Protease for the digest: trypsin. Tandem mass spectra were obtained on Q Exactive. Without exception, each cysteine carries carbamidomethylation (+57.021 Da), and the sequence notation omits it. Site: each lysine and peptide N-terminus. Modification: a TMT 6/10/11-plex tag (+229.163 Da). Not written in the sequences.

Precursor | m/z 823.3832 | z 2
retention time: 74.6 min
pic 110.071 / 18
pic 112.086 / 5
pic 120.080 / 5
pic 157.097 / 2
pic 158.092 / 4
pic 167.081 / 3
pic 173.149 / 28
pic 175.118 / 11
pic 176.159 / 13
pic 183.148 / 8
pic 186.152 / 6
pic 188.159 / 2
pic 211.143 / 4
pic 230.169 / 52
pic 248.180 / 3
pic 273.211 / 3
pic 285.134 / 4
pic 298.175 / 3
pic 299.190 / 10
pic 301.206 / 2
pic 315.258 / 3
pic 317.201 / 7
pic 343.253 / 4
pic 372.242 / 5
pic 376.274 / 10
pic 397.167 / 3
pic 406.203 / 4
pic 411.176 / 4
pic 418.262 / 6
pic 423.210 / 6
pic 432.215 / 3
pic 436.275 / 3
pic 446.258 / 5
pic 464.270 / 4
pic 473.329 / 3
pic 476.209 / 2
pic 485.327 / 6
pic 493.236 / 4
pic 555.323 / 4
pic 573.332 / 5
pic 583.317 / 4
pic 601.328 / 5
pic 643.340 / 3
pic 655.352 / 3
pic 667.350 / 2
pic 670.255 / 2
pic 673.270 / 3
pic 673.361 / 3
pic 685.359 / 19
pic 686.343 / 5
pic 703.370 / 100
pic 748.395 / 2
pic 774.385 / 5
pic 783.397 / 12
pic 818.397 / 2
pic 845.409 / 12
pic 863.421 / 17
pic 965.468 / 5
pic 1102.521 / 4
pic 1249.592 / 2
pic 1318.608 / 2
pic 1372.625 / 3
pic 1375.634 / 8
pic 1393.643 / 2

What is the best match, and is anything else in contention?
S[+79.9663]FHFDPLSSGSR - near certain

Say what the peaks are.
- H immonium, 110.07
- R-NH3 immonium, 112.09
- F immonium, 120.08
- y1-NH3+, 158.09
- y1+, 175.12
- internal PL-CO, 183.15
- internal PL, 211.14
- intact tag, 230.17
- internal FH, 285.13
- internal PLS, 298.18
- b1+, 397.17
- y4+, 406.20
- b2-H3PO4+, 446.26
- y5-NH3+, 476.21
- y5+, 493.24
- b3-H3PO4+, 583.32
- y7-H2O+, 685.36
- y7-NH3+, 686.34
- y7+, 703.37
- prec-H3PO4++, 774.39
- y8+, 818.40
- b5-H3PO4+, 845.41
- y9+, 965.47
- y10+, 1102.52
- y11+, 1249.59

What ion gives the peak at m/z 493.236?
Peak m/z 493.236 -> y5+: the last 5 residues (SSGSR), charge 1+.

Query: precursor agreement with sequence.
The calculated value is m/z 823.3823, and the resulting error is +1.1 ppm.

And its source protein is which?
Palmitoyltransferase ZDHHC5 (ZDHHC5, Q9C0B5), residues 415 to 426.

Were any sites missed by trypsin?
Missed sites: 0.